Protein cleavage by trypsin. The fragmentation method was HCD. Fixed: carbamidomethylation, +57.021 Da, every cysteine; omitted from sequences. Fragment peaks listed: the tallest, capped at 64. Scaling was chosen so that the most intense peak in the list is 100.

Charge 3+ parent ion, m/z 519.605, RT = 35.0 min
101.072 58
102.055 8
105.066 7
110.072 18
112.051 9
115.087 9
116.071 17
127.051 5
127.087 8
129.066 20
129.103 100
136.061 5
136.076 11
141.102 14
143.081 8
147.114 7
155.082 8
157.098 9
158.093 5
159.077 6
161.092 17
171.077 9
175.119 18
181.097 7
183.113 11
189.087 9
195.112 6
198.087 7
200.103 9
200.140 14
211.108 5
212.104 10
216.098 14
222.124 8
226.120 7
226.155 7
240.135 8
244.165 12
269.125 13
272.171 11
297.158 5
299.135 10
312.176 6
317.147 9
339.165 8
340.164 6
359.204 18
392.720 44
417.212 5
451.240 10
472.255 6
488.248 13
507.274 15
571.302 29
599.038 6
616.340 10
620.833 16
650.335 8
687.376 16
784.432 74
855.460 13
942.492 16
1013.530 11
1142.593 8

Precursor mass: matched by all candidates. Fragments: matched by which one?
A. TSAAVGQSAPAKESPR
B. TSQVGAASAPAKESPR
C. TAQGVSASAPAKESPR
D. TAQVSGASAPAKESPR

B; TSQVGAASAPAKESPR. Ion types: b and y; matched: 11 for A, 16 for B, 12 for C and 12 for D.

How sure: 99%
Matched peaks: 129.103 int VG-CO, 784.432 y7, 101.072 imm(Q), 392.720 y7++, 571.302 y12++, 129.066 int GA, 175.119 y1, 359.204 y3, 161.092 a2, 620.833 y13++, 687.376 y6, 942.492 y9, 507.274 y10++, 200.140 int AK, 216.098 int SQ, 855.460 y8, 488.248 y4, 272.171 y2, 1013.530 y10, 616.340 y5, 299.135 b3-H2O, 200.103 int GAA, 171.077 b2-H2O, 115.087 int AA-CO, 189.087 b2, 317.147 b3, 157.098 int VG, 240.135 int APA, 102.055 imm(E), 143.081 int AA, 198.087 int SQ-H2O, 159.077 int AS, 158.093 y1-NH3